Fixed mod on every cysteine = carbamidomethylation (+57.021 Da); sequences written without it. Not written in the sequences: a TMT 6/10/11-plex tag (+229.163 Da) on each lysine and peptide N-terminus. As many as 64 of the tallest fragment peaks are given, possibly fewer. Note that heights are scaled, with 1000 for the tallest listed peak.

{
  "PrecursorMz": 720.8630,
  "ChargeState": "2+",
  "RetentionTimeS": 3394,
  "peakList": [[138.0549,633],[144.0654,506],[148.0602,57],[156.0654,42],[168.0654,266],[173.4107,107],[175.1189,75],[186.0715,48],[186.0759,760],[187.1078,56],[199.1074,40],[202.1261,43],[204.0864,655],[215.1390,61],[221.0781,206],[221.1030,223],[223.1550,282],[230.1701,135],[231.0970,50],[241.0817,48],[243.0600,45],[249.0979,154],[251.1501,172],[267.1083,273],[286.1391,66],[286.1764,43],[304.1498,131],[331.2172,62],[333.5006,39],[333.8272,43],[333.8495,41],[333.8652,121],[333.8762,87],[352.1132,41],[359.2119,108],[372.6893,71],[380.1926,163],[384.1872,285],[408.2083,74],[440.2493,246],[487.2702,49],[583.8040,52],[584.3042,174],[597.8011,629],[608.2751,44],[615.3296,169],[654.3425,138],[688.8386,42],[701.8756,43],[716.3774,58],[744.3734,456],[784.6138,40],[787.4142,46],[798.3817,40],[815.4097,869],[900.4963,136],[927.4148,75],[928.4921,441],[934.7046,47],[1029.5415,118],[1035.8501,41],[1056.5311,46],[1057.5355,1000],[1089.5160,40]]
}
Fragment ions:
y3 +HID	384.1872
b1 +E	359.2119
b2 +Q	487.2702
b3 +Q	615.3296
b4 +E	744.3734
b5 +A	815.4097
b6 +I	928.4921
b7 +E	1057.5355
b8^2 +H	597.8011
b9^2 +I	654.3425
b5-NH3	798.3817
a1	331.2172
a4	716.3774
a5	787.4142
a6	900.4963
a7	1029.5415
internal IEH	380.1926
intact tag	230.1701
Proposed peptides:
- EQQEAIEHID (0.99)
Modified residues: only the fixed ones | Formula: C58[13C]4H98N15[15N]O23 | Error: +1.3 ppm | Explained intensity: 43% | Bonds covered: 9 of 9 | Precursor neutral mass: 1439.711 Da | Peptide ends: one end was not made by the enzyme

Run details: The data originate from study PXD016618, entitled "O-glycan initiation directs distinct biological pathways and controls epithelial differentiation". The sample derives from Homo sapiens. Experimental condition: run type: fraction series; strain: HaCaT; material: keratinocyte cell line; extract: Jacalin lectin enriched desialylated O-glycopeptides; method: TMT10plex, Orbitrap Fusion, HCD/ETD; mixed conditions: wild type, GALNT1 knockout, GALNT2 knockout, GALNT3 knockout (three clones each); fraction: high pH wash. The proteins underwent trypsin digestion.